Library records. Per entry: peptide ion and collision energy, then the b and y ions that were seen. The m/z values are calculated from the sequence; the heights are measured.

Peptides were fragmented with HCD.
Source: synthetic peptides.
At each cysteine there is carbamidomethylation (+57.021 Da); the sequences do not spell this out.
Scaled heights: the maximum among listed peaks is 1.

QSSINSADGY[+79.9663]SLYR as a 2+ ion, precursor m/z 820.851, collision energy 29
175.119 [0.170] "y1" / 216.098 [0.240] "b2" / 303.130 [0.150] "b3" / 338.182 [0.140] "y2" / 416.214 [0.030] "b4"
451.266 [0.040] "y3" / 477.192 [0.030] "y7++" / 538.298 [0.180] "y4" / 613.248 [0.040] "y10++" / 781.328 [0.050] "y5"
803.353 [0.290] "b8" / 838.349 [0.610] "y6" / 953.376 [0.830] "y7" / 1024.414 [0.500] "y8" / 1111.446 [0.660] "y9"
1225.489 [1.000] "y10" / 1338.573 [0.170] "y11" / 1425.605 [0.220] "y12"

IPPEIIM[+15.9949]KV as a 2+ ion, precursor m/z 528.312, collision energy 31
211.144 [0.170] "b2" / 246.181 [0.060] "y2" / 393.217 [0.070] "y3" / 423.244 [0.190] "y7++" / 437.239 [0.040] "b4"
471.770 [1.000] "y8++" / 506.301 [0.040] "y4" / 550.324 [0.060] "b5" / 619.385 [0.050] "y5" / 748.427 [0.040] "y6"
845.480 [0.520] "y7" / 942.533 [0.070] "y8"

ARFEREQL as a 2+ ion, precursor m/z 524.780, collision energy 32
132.102 [0.133] "y1" / 228.146 [0.200] "b2" / 330.682 [0.267] "b5++" / 395.204 [0.533] "b6++" / 459.233 [0.267] "b7++"
489.262 [0.067] "y7++" / 504.257 [0.333] "b4" / 545.304 [0.200] "y4" / 674.347 [0.200] "y5" / 789.400 [0.133] "b6"
821.415 [1.000] "y6"